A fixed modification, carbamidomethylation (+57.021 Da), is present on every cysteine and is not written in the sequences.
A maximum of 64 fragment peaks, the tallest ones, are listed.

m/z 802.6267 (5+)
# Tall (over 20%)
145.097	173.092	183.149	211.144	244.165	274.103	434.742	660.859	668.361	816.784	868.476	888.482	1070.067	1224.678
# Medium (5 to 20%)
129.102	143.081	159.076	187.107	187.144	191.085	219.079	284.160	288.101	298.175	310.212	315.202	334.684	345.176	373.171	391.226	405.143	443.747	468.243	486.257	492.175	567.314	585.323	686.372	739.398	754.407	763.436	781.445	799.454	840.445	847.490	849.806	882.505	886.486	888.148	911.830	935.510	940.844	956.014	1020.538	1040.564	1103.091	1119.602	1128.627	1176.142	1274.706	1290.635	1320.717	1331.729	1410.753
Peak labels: y2 = 244.165 | y3 = 315.202 | y6 = 754.407 | y7 = 882.505 | y11 = 1320.717 | y11++ = 660.859 | y16++ = 956.014 | y17++ = 1020.538 | y18++ = 1070.067 | y19++ = 1119.602 | y20++ = 1176.142 | y21++ = 1224.678 | y21+++ = 816.784 | y22+++ = 849.806 | y23++ = 1331.729 | y23+++ = 888.148 | y24+++ = 911.830 | y25++ = 1410.753 | y25+++ = 940.844 | b2 = 173.092 | y1-H2O = 129.102 | y3-NH3 = 298.175 | b8-H2O = 739.398 | b9-H2O = 840.445 | b11-H2O = 1040.564 | a2 = 145.097 | SA internal = 159.076 | PL-CO internal = 183.149 | SM-CO internal = 191.085 | PL internal = 211.144 | SM internal = 219.079 | SAD internal = 274.103 | VPL internal = 310.212 | SADV internal = 373.171 | MSAD internal = 405.143 | PLSST internal = 486.257 | PLSSTV internal = 585.323 | y23+++ 13C = 888.482
First choice: ATPLSSTVTLSMSADVPLVVEYKIADMGHLKYYLAPK (confidence 90%)
Modified residues: none
Elemental formula: C183H294N42O54S2
Calculated mass: 4008.0992 Da
Precursor error: -0.5 ppm
Explained intensity: 70%
Cleavages seen: 16 of 36
Source protein: Proliferating cell nuclear antigen (PCNA, P12004)
Protein's organism: Homo sapiens
Neutral mass: 4008.097 Da

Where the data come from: Material from Homo sapiens was analysed. The digestion used trypsin. Fragmentation = HCD.